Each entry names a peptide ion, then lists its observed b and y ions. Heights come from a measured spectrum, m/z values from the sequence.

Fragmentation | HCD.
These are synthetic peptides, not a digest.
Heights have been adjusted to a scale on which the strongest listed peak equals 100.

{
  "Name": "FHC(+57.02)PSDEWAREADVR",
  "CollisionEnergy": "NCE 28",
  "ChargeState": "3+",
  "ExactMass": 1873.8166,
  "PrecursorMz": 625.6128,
  "peaks": {"175.119": [6, "y1"], "274.187": [71, "y2"], "285.135": [58, "b2"], "445.165": [26, "b3"], "566.281": [9, "y9++"], "715.837": [65, "y12++"], "795.852": [100, "y13++"], "801.326": [28, "b13++"]}
}

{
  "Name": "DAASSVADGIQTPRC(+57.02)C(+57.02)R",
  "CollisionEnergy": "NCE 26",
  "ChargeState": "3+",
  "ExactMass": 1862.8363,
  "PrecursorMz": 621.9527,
  "peaks": {"175.119": [4, "y1"], "187.071": [39, "b2"], "258.108": [25, "b3"], "345.140": [9, "b4"], "425.195": [2, "y6++"], "432.173": [2, "b5"], "489.224": [3, "y7++"], "531.241": [4, "b6"], "545.766": [3, "y8++"], "574.277": [33, "y9++"], "602.278": [4, "b7"], "631.790": [30, "y10++"], "667.309": [100, "y11++"], "716.843": [43, "y12++"], "760.359": [56, "y13++"], "803.875": [74, "y14++"], "839.393": [27, "y15++"]}
}

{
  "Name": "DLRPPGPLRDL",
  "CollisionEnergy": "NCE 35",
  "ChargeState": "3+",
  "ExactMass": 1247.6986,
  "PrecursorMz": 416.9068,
  "peaks": {"132.102": [7, "y1"], "193.113": [11, "b3++"], "229.118": [8, "b2"], "241.640": [8, "b4++"], "247.129": [4, "y2"], "307.187": [31, "y5++"], "318.677": [2, "b6++"], "367.203": [9, "b7++"], "384.224": [8, "y7++"], "385.219": [100, "b3"], "403.230": [49, "y3"], "432.751": [12, "y8++"], "482.272": [56, "b4"], "501.796": [8, "b9++"], "510.801": [76, "y9++"], "516.314": [82, "y4"], "567.343": [8, "y10++"], "613.367": [91, "y5"], "636.346": [46, "b6"], "670.388": [70, "y6"], "733.399": [4, "b7"], "767.441": [30, "y7"], "846.483": [2, "b8"], "864.494": [21, "y8"]}
}

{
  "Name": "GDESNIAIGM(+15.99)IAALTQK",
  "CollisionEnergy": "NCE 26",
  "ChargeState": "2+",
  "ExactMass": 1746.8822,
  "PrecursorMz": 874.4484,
  "peaks": {"147.113": [4, "y1"], "173.056": [3, "b2"], "275.171": [5, "y2"], "302.098": [5, "b3"], "376.219": [26, "y3"], "389.130": [4, "b4"], "489.303": [13, "y4"], "503.173": [9, "b5"], "560.340": [17, "y5"], "616.257": [27, "b6"], "631.377": [15, "y6"], "687.294": [21, "b7"], "744.461": [7, "y7"], "800.378": [23, "b8"], "845.938": [8, "y16++"], "891.497": [8, "y8"], "948.518": [100, "y9"], "1004.435": [3, "b10"], "1061.602": [45, "y10"], "1117.519": [3, "b11"], "1132.639": [83, "y11"], "1188.557": [4, "b12"], "1245.724": [11, "y12"], "1259.594": [3, "b13"], "1359.766": [3, "y13"], "1372.678": [3, "b14"]}
}

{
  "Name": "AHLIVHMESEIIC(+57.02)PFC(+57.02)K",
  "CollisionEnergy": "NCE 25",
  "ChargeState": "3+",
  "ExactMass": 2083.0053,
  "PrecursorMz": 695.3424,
  "peaks": {"147.113": [4, "y1"], "209.103": [51, "b2"], "307.143": [8, "y2"], "322.187": [18, "b3"], "336.203": [19, "b6++"], "466.245": [40, "b8++"], "509.761": [5, "b9++"], "551.265": [44, "y4"], "574.282": [68, "b10++"], "630.824": [53, "b11++"], "687.366": [24, "b12++"], "711.295": [49, "y5"], "767.381": [7, "b13++"], "775.844": [23, "y12++"], "824.379": [47, "y6"], "825.378": [22, "y13++"], "881.920": [22, "y14++"], "937.463": [17, "y7"], "938.462": [100, "y15++"], "1066.506": [6, "y8"], "1147.556": [20, "b10"], "1153.538": [19, "y9"], "1260.641": [16, "b11"], "1282.581": [9, "y10"], "1413.621": [7, "y11"]}
}

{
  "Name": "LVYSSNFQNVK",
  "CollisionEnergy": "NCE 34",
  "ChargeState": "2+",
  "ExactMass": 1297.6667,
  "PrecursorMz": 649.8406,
  "peaks": {"147.113": [14, "y1"], "213.160": [88, "b2"], "246.181": [8, "y2"], "360.224": [39, "y3"], "375.201": [1, "y6++"], "376.223": [7, "b3"], "462.233": [1, "y8++"], "463.255": [1, "b4"], "488.283": [28, "y4"], "543.764": [2, "y9++"], "635.351": [29, "y5"], "749.394": [23, "y6"], "836.426": [53, "y7"], "923.458": [82, "y8"], "1086.521": [100, "y9"], "1185.590": [7, "y10"]}
}

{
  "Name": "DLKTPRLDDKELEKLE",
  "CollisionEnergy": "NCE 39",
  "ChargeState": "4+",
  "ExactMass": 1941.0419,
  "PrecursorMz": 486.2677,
  "peaks": {"148.060": [100, "y1"], "229.118": [18, "b2"], "261.145": [40, "y2"], "316.187": [6, "y5++"], "356.211": [9, "b6++"], "357.213": [5, "b3"], "389.239": [47, "y3"], "412.753": [3, "b7++"], "437.902": [2, "b11+++"], "444.755": [6, "y7++"], "458.261": [14, "b4"], "470.267": [13, "b8++"], "495.603": [4, "y12+++"], "502.269": [13, "y8++"], "518.282": [39, "y4"], "527.780": [13, "b9++"], "529.286": [12, "y13+++"], "559.782": [3, "y9++"], "561.309": [6, "b14+++"], "571.984": [11, "y14+++"], "591.828": [7, "b10++"], "631.366": [22, "y5"], "656.349": [12, "b11++"], "711.415": [27, "b6"], "742.901": [20, "y12++"], "760.409": [13, "y6"], "777.412": [3, "b13++"], "793.425": [11, "y13++"], "888.504": [3, "y7"], "939.526": [5, "b8"], "1054.553": [3, "b9"]}
}

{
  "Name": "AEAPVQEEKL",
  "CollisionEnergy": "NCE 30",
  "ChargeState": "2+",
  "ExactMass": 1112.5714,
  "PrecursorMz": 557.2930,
  "peaks": {"132.102": [3, "y1"], "201.087": [100, "b2"], "260.197": [8, "y2"], "272.124": [22, "b3"], "369.177": [2, "b4"], "373.208": [1, "y6++"], "389.239": [5, "y3"], "421.735": [69, "y7++"], "457.253": [41, "y8++"], "468.245": [2, "b5"], "518.282": [8, "y4"], "521.774": [1, "y9++"], "596.304": [1, "b6"], "646.341": [19, "y5"], "725.346": [1, "b7"], "745.409": [14, "y6"], "842.462": [90, "y7"], "854.389": [2, "b8"], "913.499": [49, "y8"], "982.484": [1, "b9"], "1042.542": [2, "y9"]}
}

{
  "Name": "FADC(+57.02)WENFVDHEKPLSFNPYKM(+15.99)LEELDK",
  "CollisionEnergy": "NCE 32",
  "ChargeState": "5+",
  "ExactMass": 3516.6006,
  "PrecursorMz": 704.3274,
  "peaks": {"147.113": [61, "y1"], "219.113": [100, "b2"], "262.140": [44, "y2"], "334.140": [42, "b3"], "375.224": [27, "y3"], "494.170": [19, "b4"], "504.266": [26, "y4"], "511.265": [10, "y8++"], "592.797": [7, "y9++"], "633.309": [21, "y5"], "641.323": [56, "y10++"], "680.250": [8, "b5"], "698.345": [19, "y11++"], "745.377": [19, "y18+++"], "746.393": [21, "y6"], "771.879": [8, "y12++"], "783.719": [17, "y19+++"], "815.395": [24, "y13++"], "816.742": [11, "y20+++"], "865.765": [11, "y21+++"], "871.937": [11, "y14++"], "893.428": [36, "y7"], "903.779": [25, "y22+++"], "920.464": [44, "y15++"], "946.793": [18, "y23+++"], "1008.820": [12, "y24+++"], "1021.523": [19, "y8"], "1281.640": [16, "y10"]}
}

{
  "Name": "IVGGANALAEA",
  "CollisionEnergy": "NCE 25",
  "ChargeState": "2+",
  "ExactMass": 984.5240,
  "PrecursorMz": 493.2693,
  "peaks": {"213.160": [56, "b2"], "219.098": [37, "y2"], "290.135": [36, "y3"], "403.219": [8, "y4"], "512.283": [11, "b6"], "583.320": [100, "b7"], "696.404": [56, "b8"], "767.441": [66, "b9"]}
}

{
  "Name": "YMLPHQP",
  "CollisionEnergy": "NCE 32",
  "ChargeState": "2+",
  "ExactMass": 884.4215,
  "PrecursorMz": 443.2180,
  "peaks": {"116.071": [24, "y1"], "239.624": [2, "y4++"], "244.129": [24, "y2"], "295.111": [81, "b2"], "296.166": [4, "y5++"], "321.657": [2, "b5++"], "361.686": [1, "y6++"], "381.188": [81, "y3"], "385.686": [1, "b6++"], "408.195": [3, "b3"], "478.241": [100, "y4"], "505.248": [1, "b4"], "591.325": [40, "y5"], "642.307": [3, "b5"], "722.365": [13, "y6"], "770.365": [1, "b6"]}
}

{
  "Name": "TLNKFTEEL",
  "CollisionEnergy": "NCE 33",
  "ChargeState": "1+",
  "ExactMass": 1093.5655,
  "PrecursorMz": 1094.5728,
  "peaks": {"215.139": [36, "b2"], "329.182": [29, "b3"], "457.277": [35, "b4"], "604.345": [100, "b5"], "638.303": [2, "y5"], "705.393": [32, "b6"], "766.398": [29, "y6"], "834.436": [22, "b7"], "880.441": [16, "y7"], "963.478": [22, "b8"], "993.525": [3, "y8"]}
}

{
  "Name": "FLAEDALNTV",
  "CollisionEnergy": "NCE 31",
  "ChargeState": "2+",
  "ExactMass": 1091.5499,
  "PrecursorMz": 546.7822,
  "peaks": {"118.086": [52, "y1"], "219.134": [76, "y2"], "261.160": [100, "b2"], "332.197": [21, "b3"], "576.266": [13, "b5"], "647.304": [38, "b6"], "760.388": [33, "b7"], "874.430": [16, "b8"]}
}